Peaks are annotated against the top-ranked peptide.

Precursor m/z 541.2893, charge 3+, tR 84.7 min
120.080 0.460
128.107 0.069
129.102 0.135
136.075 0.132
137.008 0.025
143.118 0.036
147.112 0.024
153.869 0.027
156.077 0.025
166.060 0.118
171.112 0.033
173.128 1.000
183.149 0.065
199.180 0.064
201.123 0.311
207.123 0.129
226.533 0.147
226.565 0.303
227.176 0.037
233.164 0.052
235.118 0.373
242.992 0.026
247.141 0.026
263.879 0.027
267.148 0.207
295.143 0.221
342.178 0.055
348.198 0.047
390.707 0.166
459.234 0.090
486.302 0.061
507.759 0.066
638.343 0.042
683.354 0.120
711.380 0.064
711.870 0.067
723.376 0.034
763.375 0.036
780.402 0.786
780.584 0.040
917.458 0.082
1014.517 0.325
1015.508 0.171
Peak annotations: y5+ at 683.35 | y5++ at 342.18 | y6+ +P at 780.40 | y6++ at 390.71 | y7+ +H at 917.46 | y7++ at 459.23 | y8+ +P at 1014.52 | y8++ at 507.76 | y11++ +FFL at 711.38 | b2+ +TV at 201.12 | b3+ +F at 348.20 | y6-NH3+ at 763.38 | a2+ at 173.13 | internal PH-CO at 207.12 | internal PH at 235.12 | internal FF-CO at 267.15 | internal FF at 295.14 | immonium F at 120.08 | immonium Y at 136.08
Best candidate: TVFFLPHPPFTYR
Assignment confidence: 99%
Other contenders: none
Mods: none
Chemical formula: C82H112N18O17
Precursor error: +0.5 ppm
Cleavages seen: 6 of 12
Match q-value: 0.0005
Neutral mass: 1620.846 Da
Order not fixed by the main ion series: T1-V2, F4-L5, P9-R13

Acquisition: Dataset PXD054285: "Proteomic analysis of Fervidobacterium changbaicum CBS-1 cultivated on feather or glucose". Organism: Fervidobacterium changbaicum. Sample details: strain: CBS-1; genome: CP026721. The peptides result from digestion with trypsin. Instrument | Orbitrap Exploris 480.